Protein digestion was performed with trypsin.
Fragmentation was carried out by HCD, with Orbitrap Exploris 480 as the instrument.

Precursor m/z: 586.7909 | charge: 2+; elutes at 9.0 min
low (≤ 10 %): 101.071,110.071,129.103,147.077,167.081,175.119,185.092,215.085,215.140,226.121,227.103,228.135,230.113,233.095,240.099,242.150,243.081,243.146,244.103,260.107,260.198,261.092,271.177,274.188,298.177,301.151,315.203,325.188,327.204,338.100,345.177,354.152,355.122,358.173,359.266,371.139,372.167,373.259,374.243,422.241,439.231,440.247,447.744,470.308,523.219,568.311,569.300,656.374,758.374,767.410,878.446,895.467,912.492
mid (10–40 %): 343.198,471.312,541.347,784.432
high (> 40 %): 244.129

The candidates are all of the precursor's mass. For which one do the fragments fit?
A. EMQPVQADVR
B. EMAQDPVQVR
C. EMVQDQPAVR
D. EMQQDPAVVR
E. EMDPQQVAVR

Answer D: EMQQDPAVVR.

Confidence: 0.99
Assigned peaks: {"y1": 175.119, "y2": 274.188, "y3": 373.259, "y5": 541.347, "y5(2+)": 271.177, "y6": 656.374, "y7": 784.432, "y8": 912.492, "b2": 261.092, "y7-17": 767.410, "y8-17": 895.467, "y8-18(2+)": 447.744, "b2-18": 243.081, "b3-18": 371.139, "a2": 233.095, "immonium Q": 101.071}